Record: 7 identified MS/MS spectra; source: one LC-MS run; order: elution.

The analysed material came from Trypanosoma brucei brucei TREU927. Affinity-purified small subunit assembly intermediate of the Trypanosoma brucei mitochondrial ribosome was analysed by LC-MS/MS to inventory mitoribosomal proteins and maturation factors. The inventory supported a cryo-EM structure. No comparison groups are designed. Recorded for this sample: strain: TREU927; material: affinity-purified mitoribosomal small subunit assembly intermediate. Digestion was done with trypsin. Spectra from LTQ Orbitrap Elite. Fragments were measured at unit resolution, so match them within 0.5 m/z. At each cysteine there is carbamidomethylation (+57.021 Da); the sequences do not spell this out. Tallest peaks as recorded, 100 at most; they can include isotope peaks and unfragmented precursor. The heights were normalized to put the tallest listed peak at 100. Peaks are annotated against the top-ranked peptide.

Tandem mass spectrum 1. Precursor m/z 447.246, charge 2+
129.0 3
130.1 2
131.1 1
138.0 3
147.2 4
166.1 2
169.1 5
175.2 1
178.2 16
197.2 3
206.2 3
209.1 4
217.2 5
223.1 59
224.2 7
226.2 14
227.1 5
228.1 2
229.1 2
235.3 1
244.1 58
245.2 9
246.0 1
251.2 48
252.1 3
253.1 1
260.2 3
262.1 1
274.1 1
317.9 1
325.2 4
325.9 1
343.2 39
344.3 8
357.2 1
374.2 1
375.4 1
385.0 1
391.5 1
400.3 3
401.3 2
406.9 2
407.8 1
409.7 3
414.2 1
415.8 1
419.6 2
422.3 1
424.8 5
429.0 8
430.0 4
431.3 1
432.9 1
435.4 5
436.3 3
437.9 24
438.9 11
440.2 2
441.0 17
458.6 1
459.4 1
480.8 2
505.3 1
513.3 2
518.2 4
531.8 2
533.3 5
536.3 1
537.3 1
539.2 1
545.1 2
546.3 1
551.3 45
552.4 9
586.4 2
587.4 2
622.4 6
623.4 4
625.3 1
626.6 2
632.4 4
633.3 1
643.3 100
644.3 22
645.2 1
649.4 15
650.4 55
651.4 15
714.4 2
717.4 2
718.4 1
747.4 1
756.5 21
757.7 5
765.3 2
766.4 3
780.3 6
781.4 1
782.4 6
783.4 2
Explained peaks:
147.2: y1
244.1: y2
343.2: y3
586.4: y5
643.3: y6
756.5: y7
251.2: b2
436.3: b4
551.3: b5
650.4: b6
226.2: y2-H2O
325.2: y3-H2O
533.3: b5-H2O
632.4: b6-H2O
223.1: a2
552.4: b5 isotope
644.3: y6 isotope
651.4: b6 isotope
757.7: y7 isotope
Assignment: HIGQDVPK (prob. 99%)

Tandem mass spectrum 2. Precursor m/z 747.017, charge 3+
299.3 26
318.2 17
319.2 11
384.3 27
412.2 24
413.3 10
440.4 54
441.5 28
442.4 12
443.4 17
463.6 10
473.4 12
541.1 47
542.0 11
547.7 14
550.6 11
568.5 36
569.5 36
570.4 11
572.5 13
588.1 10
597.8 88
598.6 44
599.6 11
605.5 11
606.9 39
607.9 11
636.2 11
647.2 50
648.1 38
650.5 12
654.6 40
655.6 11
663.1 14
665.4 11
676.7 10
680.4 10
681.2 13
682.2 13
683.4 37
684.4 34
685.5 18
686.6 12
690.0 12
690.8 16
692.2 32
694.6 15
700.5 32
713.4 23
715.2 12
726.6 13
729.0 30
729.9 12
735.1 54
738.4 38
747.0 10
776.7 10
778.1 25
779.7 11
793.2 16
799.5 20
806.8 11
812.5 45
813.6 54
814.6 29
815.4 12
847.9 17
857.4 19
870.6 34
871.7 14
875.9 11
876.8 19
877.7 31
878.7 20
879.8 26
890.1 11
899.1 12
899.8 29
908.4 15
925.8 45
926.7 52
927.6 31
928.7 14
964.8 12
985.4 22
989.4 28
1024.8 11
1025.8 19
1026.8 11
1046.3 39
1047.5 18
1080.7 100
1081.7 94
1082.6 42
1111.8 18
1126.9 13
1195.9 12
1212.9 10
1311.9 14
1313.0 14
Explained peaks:
985.4: y8
692.2: y12 2+
806.8: y14 2+
899.1: y16 2+
443.4: b4
857.4: b8
870.6: y7 or b16-H2O 2+
Assignment: FPPTPSETPATQDWMAYTAK (prob. 90%)

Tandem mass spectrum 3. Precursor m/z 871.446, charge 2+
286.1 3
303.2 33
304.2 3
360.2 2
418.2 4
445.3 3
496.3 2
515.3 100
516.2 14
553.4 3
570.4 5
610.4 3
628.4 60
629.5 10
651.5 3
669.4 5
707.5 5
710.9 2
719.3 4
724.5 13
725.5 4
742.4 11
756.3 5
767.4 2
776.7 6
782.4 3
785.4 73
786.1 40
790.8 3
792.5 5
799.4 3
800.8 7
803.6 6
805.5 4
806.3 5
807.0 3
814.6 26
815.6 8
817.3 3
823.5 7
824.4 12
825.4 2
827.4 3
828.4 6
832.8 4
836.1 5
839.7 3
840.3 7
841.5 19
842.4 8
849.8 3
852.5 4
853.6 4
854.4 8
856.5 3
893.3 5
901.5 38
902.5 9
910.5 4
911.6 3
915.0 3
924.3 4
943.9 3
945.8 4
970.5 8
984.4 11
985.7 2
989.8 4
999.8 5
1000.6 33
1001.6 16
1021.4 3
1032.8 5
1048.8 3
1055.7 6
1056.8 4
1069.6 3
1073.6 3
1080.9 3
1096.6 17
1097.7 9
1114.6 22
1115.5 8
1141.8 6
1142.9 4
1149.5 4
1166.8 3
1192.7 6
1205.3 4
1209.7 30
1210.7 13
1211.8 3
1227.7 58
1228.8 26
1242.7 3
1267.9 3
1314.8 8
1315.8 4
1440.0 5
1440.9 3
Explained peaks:
303.2: y2
418.2: y3
628.4: y5
814.6: y6
901.5: y7
1000.6: y8
1227.7: y10
1314.8: y11
785.4: y14 2+
742.4: b8
841.5: b9
1114.6: b11
286.1: y2-NH3
610.4: y5-H2O
724.5: b8-H2O
823.5: b9-H2O
824.4: b9-NH3
910.5: b10-H2O
515.3: y4 or b6
1096.6: b11-H2O or y9-NH3
1209.7: b12-H2O or y10-H2O
815.6: y6 isotope
825.4: b9-NH3 isotope
842.4: b9 isotope
902.5: y7 isotope
1001.6: y8 isotope
1115.5: b11 isotope
1228.8: y10 isotope
1315.8: y11 isotope
Assignment: ATPSASNIVSWLPDQR (prob. 99%)

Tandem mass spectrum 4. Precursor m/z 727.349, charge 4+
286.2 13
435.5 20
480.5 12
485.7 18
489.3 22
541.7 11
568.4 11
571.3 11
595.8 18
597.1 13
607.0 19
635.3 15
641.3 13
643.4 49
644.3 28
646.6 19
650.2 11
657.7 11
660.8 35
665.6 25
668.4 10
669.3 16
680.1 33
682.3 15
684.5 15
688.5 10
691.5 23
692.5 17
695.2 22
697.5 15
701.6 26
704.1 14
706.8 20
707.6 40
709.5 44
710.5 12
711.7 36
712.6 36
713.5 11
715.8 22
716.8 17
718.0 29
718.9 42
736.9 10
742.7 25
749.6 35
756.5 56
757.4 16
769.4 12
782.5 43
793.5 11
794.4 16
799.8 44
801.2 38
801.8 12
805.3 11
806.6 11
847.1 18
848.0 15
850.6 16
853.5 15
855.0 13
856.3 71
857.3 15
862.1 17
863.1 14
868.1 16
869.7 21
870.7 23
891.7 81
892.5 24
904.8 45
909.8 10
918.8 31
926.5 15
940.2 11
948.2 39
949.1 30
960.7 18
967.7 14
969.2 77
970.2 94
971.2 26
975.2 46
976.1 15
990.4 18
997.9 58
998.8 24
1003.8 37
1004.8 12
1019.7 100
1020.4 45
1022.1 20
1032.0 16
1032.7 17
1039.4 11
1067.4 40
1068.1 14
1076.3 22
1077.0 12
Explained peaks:
641.3: y5
782.5: y12 2+
847.1: y13 2+
904.8: y14 2+
969.2: y15 2+
1019.7: y16 2+
680.1: y16 3+
1076.3: y17 2+
489.3: b4
643.4: b6
756.5: b7
435.5: b8 2+
757.4: b7 isotope
Assignment: RGQFPGLLTEDEFLLMCEESEHIR (prob. 90%)

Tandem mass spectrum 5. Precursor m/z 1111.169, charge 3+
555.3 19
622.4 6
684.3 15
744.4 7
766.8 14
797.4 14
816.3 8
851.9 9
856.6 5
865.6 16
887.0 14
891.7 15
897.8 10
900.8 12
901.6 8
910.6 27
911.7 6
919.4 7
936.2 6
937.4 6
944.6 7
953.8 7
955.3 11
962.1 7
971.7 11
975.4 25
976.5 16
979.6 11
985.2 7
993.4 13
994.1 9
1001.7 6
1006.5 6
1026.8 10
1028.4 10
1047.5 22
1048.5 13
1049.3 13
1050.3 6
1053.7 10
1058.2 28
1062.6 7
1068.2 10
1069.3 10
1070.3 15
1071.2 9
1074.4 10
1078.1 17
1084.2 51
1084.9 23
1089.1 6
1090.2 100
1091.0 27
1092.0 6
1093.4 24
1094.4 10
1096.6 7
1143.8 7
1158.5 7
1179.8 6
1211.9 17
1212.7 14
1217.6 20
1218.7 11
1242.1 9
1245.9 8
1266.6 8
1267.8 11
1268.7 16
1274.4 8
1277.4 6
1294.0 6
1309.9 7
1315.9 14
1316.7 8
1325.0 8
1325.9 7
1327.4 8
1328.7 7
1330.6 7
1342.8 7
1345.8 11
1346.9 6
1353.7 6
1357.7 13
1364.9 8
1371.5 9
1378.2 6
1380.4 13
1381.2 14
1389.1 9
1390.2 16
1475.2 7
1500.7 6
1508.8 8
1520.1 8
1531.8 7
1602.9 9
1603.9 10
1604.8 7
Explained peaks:
555.3: y4
684.3: y5
797.4: y6
910.6: y7
1047.5: y8
1217.6: y10
1345.8: y11
1531.8: y12
1602.9: y13
887.0: y15 2+
944.6: y16 2+
1001.7: y17 2+
1070.3: y18 2+
1143.8: y19 2+
1327.4: y22 2+
1508.8: y25 2+
1330.6: b10
865.6: b14 2+
900.8: b15 2+
994.1: b16 2+
1058.2: b17 2+
1389.1: b23 2+
1328.7: y11-NH3
1028.4: b8-H2O
1211.9: b20 2+ or y20 2+
911.7: y7 isotope
1048.5: y8 isotope
1218.7: y10 isotope
1346.9: y11 isotope
1603.9: y13 isotope
Assignment: EWFDTTEHM(+15.99)HNDAVAWQLGHLLETCFK (prob. 98%)

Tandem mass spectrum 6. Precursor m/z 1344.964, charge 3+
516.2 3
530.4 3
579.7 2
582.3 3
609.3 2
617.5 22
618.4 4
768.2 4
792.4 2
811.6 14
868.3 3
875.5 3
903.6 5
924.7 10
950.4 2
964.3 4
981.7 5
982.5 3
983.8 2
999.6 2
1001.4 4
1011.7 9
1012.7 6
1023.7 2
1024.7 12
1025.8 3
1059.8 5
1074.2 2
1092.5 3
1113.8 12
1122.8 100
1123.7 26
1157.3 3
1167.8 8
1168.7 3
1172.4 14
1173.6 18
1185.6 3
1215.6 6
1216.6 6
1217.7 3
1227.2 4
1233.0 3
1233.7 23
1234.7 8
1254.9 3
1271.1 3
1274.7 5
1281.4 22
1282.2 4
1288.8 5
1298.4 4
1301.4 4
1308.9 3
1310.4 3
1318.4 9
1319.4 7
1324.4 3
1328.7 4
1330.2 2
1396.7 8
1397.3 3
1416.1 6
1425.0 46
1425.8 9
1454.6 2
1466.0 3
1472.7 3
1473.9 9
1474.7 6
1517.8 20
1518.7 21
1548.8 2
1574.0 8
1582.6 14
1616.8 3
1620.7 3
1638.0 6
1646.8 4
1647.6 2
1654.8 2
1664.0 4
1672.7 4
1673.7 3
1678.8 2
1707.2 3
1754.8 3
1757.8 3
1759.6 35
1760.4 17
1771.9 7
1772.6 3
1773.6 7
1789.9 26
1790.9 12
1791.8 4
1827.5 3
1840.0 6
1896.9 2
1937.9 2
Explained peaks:
1233.7: y14
617.5: y14 2+
811.6: y17 2+
924.7: y19 2+
1024.7: y21 2+
1074.2: y22 2+
1122.8: y23 2+
1172.4: y24 2+
1281.4: y26 2+
1425.0: y29 2+
1517.8: y31 2+
1582.6: y32 2+
1759.6: y35 2+
1173.6: y35 3+
516.2: b5
1185.6: b11
1472.7: b14
1789.9: b17
1215.6: y14-H2O
1113.8: y23-H2O 2+
1454.6: b14-H2O
1672.7: b16-H2O
1771.9: b17-H2O
1234.7: y14 isotope
1790.9: b17 isotope
Assignment: GLANCPEQESVGDDFAVPVSLILSWDGPGSSGGSGSGDRR (prob. 90%)

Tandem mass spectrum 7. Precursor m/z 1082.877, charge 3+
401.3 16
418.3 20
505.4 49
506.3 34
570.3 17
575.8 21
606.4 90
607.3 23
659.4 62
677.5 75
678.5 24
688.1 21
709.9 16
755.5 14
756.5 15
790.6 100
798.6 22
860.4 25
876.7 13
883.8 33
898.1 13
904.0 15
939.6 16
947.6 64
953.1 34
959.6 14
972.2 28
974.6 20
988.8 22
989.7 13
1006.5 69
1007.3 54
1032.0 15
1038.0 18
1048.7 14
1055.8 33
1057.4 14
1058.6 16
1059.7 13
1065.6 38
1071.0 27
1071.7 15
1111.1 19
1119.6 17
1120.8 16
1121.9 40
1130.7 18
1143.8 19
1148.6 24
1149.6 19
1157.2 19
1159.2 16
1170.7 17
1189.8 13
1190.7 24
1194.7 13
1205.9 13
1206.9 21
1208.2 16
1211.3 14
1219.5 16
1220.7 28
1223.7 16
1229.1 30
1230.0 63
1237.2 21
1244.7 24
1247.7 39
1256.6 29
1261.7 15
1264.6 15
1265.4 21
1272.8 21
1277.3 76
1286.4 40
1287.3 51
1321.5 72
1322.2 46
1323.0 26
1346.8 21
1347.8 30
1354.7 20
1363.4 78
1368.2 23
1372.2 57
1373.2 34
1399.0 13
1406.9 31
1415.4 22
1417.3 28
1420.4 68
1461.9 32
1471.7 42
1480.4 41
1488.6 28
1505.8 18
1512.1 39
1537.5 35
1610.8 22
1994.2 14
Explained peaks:
418.3: y3
505.4: y4
606.4: y5
677.5: y6
790.6: y7
1006.5: y9
1119.6: y10
1206.9: y11
1512.1: y14
756.5: y14 2+
1610.8: y15
860.4: b7
904.0: b16 2+
939.6: b17 2+
1229.1: b22 2+
1321.5: b24 2+
1415.4: b26 2+
401.3: y3-NH3
1055.8: b19-H2O 2+
607.3: y5 isotope
678.5: y6 isotope
Assignment: YLLPEDEAIQHDLVVAAYSLSEIATSENR (prob. 99%)